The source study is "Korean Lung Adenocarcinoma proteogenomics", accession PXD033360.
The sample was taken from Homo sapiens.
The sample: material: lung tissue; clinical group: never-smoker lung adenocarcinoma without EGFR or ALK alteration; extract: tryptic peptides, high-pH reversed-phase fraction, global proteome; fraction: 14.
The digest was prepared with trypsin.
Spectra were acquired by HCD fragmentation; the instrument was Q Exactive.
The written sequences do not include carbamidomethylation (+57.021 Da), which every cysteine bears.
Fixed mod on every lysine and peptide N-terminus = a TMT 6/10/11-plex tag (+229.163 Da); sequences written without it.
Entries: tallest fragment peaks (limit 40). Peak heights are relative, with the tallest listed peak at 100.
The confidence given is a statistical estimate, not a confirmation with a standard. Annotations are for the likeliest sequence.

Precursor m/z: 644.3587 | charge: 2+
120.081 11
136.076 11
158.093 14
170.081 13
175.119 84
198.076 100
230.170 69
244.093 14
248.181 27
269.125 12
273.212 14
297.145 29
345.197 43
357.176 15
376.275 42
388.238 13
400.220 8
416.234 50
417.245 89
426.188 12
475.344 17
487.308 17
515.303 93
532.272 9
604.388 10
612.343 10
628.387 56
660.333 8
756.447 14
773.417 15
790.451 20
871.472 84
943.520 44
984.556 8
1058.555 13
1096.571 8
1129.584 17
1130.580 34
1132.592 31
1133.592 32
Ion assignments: [(175.119, "y1+ +R"), (417.245, "y3+ +LE"), (532.272, "y4+ +D"), (660.333, "y5+ +Q"), (773.417, "y6+ +I"), (943.520, "y8+ +AV"), (345.197, "b1+ +D"), (416.234, "b2+ +A"), (515.303, "b3+ +V"), (628.387, "b4+ +I"), (756.447, "b5+ +Q"), (871.472, "b6+ +D"), (984.556, "b7+ +L"), (158.093, "y1-NH3+"), (400.220, "y3-NH3+"), (1096.571, "b8-NH3+"), (388.238, "a2+"), (487.308, "a3+"), (244.093, "internal QD"), (357.176, "internal IQD"), (230.170, "tag ion")]
Best match: DAVIQDLER (99%)
Bonds covered: 8 of 8 | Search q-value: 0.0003 | Protein: Palladin (PALLD, Q8WX93) | Observed mass: 1286.703 Da | Residues the ladder does not order: none